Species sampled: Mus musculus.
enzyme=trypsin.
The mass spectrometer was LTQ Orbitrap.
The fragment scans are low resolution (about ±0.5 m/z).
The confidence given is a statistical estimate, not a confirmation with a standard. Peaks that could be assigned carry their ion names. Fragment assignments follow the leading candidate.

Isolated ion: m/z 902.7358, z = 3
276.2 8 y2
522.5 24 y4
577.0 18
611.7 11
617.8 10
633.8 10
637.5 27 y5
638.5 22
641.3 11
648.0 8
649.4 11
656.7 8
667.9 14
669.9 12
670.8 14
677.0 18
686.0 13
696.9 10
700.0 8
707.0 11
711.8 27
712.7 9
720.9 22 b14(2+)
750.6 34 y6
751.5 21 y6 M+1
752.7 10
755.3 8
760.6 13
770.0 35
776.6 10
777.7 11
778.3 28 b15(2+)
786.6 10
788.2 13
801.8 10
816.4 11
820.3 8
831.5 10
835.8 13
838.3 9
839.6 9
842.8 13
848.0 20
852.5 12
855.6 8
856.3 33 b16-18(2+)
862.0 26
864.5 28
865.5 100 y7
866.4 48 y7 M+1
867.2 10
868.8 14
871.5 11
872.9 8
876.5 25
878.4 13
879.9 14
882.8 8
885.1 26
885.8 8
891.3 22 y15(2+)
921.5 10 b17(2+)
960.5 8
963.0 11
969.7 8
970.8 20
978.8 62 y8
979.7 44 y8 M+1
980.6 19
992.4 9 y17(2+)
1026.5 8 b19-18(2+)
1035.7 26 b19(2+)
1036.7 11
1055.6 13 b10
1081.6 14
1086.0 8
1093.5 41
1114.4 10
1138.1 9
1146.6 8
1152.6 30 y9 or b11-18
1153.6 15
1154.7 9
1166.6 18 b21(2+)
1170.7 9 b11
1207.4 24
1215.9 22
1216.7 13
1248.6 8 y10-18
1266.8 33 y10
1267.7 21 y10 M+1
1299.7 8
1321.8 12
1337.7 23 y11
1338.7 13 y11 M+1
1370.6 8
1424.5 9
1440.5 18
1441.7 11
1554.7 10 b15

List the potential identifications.
LHGADTEDSEDQAANC[Propionamide]LDLDFVTR (prob. 90%)

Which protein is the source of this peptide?
Myb-binding protein 1A (Mybbp1a, Q7TPV4), residues 948 to 971.

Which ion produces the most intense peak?
m/z 865.5 = y7; the last 7 residues (DLDFVTR), charge 1+.

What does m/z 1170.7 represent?
Identity of m/z 1170.7: b11 - the first 11 residues (LHGADTEDSED), charge 1+.

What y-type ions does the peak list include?
y2, y4, y5, y6, y7, y8, y10, y11, y15 and y17.